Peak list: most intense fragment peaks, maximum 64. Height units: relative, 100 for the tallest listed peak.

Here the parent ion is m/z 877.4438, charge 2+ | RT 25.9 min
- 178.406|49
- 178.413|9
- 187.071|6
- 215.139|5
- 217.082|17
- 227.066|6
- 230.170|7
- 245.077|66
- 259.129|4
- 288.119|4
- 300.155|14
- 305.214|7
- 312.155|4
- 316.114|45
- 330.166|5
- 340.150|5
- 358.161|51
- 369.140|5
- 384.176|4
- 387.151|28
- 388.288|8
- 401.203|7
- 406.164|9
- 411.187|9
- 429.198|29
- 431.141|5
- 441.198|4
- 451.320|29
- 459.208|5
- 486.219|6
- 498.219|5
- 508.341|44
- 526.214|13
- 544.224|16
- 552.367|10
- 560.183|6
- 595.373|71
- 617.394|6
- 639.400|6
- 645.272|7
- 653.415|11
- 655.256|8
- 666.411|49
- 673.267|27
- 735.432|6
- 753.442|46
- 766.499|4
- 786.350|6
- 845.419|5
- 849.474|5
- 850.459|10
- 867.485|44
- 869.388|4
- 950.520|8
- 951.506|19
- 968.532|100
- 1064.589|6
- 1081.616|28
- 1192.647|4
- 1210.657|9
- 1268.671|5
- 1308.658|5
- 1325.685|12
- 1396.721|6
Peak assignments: 187.071 (internal AD); 215.139 (internal IT); 217.082 (a2); 227.066 (b2-18); 245.077 (b2); 300.155 (internal LAD); 305.214 (cleaved tag); 316.114 (internal ADE); 330.166 (a3); 340.150 (b3-18); 358.161 (b3); 401.203 (a4); 411.187 (b4-18); 429.198 (b4); 451.320 (y1); 459.208 (internal DEIT); 508.341 (y2); 526.214 (b5-18); 544.224 (b5); 595.373 (y3); 645.272 (a6); 655.256 (b6-18); 666.411 (y4); 673.267 (b6); 735.432 (y5-18); 753.442 (y5); 786.350 (b7); 849.474 (y6-18); 850.459 (y6-17); 867.485 (y6); 869.388 (b8-18); 950.520 (y7-18); 951.506 (y7-17); 968.532 (y7); 1064.589 (y8-17); 1081.616 (y8); 1192.647 (y9-18); 1210.657 (y9); 1308.658 (y10-17); 1325.685 (y10); 1396.721 (y11)
First choice: DELADEITNSASGK[TMTpro]
Confidence: high, 99%
PTMs: a TMTpro tag on K14; Theoretical neutral mass: 1752.8702 Da; Explained intensity: 81%; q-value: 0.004; Protein match: Myosin-10 (MYH10, P35580); Protein positions: 1711-1724; Protein's organism: Homo sapiens; Measured neutral mass: 1752.873 Da

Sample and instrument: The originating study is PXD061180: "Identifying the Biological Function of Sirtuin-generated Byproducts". Sample origin: Homo sapiens. Sample conditions: strain: HCT116; material: cell lysate; extract: soluble fraction after 48-58 °C heat gradient; multiplexed treatments: water control, O-acetyl-ADP-ribose, ADP-ribose, nicotinamide, NAD, AMP (1 mM each). Proteins were digested with trypsin. Fragmentation: HCD; instrument: Orbitrap Fusion Lumos.